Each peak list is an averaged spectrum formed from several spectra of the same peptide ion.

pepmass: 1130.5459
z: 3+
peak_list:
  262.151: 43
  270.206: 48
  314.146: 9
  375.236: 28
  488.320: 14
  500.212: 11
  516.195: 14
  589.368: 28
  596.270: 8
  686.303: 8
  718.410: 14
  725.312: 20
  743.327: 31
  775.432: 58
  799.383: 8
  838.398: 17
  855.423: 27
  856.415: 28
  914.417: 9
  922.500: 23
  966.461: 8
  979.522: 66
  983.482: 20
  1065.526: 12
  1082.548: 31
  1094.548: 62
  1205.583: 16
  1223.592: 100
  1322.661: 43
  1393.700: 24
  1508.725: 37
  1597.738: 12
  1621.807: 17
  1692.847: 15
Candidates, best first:
- N[+0.9840]AQGELEIQVGDEVDVALDAVEDGFGETLLSR - 0.98
Explained intensity: 75% | Bond coverage: 16 of 31 | Source protein: Small ribosomal subunit protein bS1 (rpsA, P0AG67) | Residues: 55-86
Interpreted peaks: [(262.151, "y(2)"), (375.236, "y(3)"), (488.320, "y(4)"), (589.368, "y(5)"), (596.270, "b(6)-H2O"), (718.410, "y(6)"), (725.312, "b(7)-H2O"), (743.327, "b(7)"), (775.432, "y(7)"), (838.398, "b(8)-H2O"), (922.500, "y(8)"), (966.461, "b(9)-H2O"), (979.522, "y(9)"), (1065.526, "b(10)-H2O"), (1094.548, "y(10)"), (1205.583, "y(11)-H2O"), (1223.592, "y(11)"), (1322.661, "y(12)"), (1393.700, "y(13)"), (1508.725, "y(14)"), (1621.807, "y(15)"), (1692.847, "y(16)")]

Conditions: Sample: Escherichia coli. MS2 fragmentation method: HCD.